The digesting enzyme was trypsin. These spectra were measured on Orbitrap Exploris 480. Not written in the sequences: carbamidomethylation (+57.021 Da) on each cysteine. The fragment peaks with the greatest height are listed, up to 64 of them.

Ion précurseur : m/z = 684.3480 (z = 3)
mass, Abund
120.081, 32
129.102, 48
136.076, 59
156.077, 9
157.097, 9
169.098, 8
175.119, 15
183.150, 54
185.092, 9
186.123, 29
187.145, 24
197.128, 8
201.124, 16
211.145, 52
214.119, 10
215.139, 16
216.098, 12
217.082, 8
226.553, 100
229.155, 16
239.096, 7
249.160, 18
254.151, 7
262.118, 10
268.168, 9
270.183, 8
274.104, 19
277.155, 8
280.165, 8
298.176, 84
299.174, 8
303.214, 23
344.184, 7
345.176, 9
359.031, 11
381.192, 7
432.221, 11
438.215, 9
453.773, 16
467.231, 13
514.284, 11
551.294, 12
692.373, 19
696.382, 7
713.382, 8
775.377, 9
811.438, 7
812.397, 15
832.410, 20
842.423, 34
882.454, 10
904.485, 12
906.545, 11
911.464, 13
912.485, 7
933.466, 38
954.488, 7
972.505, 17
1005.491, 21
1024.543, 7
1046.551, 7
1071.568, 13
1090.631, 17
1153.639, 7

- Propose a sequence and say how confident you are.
  KGEN(+0.98)GLLEYLTGDLEDKR - very likely, 95%

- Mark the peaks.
  immonium Y = 136.076; b2-NH3 = 169.098; y1 = 175.119; b2 = 186.123; internal-TGD = 274.104; y2 = 303.214; y8 2+ = 467.231; b7 = 713.382; y14 2+ = 811.438; y7 = 832.410; b8 = 842.423; y8 = 933.466; b9 = 1005.491; y9 = 1046.551

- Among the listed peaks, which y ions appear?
  y1, y2, y7, y8, y9 and y14.

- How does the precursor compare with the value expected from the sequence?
  Since the calculated m/z is 684.3479, the error works out to +0.1 ppm.

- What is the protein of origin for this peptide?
  Peptide ABC transporter ATP-binding protein (CBS1_10015, A0ABX5QU85), residues 141 to 158.

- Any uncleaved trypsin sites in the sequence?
  2 (after K1 and K17).